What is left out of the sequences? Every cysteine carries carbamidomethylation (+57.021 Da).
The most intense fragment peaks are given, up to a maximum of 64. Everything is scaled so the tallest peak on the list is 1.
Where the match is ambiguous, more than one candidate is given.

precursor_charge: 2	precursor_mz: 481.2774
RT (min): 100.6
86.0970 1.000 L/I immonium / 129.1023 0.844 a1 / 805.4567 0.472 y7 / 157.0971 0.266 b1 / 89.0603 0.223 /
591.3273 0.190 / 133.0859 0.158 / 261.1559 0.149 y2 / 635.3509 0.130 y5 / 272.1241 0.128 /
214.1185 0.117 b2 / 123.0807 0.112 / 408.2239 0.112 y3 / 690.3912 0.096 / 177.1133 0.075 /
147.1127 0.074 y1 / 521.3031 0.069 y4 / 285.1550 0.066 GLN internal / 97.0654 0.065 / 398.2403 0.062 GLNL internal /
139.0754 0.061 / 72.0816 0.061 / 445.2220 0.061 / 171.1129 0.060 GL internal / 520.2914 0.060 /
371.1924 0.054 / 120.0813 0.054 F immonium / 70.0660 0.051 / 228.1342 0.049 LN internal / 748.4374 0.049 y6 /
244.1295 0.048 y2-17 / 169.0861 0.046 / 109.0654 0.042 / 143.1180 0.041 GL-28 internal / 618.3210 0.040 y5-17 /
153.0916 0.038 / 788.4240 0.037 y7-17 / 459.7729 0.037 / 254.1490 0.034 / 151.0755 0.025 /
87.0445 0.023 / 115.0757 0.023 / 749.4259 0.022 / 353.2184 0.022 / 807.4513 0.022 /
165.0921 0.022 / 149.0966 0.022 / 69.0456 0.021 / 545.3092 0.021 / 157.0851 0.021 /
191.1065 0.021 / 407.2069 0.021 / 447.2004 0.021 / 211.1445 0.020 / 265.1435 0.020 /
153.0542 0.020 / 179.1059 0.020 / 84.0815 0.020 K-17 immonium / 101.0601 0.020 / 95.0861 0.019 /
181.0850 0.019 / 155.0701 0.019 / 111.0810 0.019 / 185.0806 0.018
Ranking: {"(carb)-IGLNLFNK": "confident"}
PTMs: carbamylation on the N-terminus
Formula: C44H72N12O12
Theoretical neutral mass: 960.5393 Da
Matched intensity: 64%
Observed mass: 960.540 Da

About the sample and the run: Source organism: Homo sapiens. The sample: strain: U2OS; treatment: untreated; time: 0 h; extract: His10-SUMO-2 conjugate purification (denaturing). The proteins were cleaved with trypsin. The spectra were recorded with HCD fragmentation.